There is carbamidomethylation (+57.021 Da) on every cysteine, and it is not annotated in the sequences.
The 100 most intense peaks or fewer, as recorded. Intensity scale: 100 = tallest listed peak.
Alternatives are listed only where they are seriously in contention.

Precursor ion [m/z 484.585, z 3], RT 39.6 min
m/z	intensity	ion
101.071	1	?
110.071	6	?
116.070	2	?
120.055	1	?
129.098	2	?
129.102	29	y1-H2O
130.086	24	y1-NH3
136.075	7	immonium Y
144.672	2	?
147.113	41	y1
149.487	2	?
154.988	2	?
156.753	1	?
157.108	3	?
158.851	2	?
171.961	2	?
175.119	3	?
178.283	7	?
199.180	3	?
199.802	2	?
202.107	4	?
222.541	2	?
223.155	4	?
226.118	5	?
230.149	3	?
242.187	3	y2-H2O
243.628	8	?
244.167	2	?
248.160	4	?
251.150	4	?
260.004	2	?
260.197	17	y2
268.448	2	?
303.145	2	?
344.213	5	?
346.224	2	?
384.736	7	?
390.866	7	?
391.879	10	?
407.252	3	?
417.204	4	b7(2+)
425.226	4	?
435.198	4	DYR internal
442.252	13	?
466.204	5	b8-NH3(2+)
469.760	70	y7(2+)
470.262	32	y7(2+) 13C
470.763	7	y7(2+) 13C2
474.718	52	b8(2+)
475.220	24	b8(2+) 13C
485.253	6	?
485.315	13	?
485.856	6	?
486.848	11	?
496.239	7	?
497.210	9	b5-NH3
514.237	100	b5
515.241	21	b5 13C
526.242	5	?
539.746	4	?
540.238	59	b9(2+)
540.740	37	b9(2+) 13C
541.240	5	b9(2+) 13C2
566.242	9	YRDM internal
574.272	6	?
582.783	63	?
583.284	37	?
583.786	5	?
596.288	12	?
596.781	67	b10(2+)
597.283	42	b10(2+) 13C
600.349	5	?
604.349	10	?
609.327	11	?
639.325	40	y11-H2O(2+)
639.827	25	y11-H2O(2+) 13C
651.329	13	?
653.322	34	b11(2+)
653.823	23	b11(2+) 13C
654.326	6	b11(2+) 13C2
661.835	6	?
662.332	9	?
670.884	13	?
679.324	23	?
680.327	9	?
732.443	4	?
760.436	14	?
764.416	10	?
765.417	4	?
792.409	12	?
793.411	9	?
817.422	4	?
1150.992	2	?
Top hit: RNGADYRDMILK (confidence 99%)
Elemental formula: C61H102N20O19S | Explained intensity: 63% | Bonds covered: 6 of 11 | From protein: E3 ubiquitin-protein ligase HUWE1 (HUWE1, Q7Z6Z7) | Organism: Homo sapiens | Precursor neutral mass: 1450.733 Da | Stretches of unproven order: R1-D5, Y6-R7

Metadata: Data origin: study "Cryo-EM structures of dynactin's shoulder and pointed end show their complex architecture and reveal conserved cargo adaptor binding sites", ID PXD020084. The sample was obtained from Homo sapiens. Structural study of the dynactin complex combining cryo-EM with crosslinking mass spectrometry to build models of the shoulder and pointed end. Purified dynactin was crosslinked with BS3, digested, and crosslinked peptides were enriched by strong cation exchange and size exclusion chromatography fractionation before LC-MS/MS; crosslinks support subunit assignment. Conditions of this sample: run type: fraction series; material: purified dynactin complex from brain; treatment: BS3 crosslinking; dose: 1.5 mM BS3; time: 2 hours crosslinking at 4 °C; extract: strong cation exchange crosslink enrichment; fraction: SCX fractions 22-23. Proteins were digested with trypsin. The peptides were measured on Orbitrap Fusion Lumos.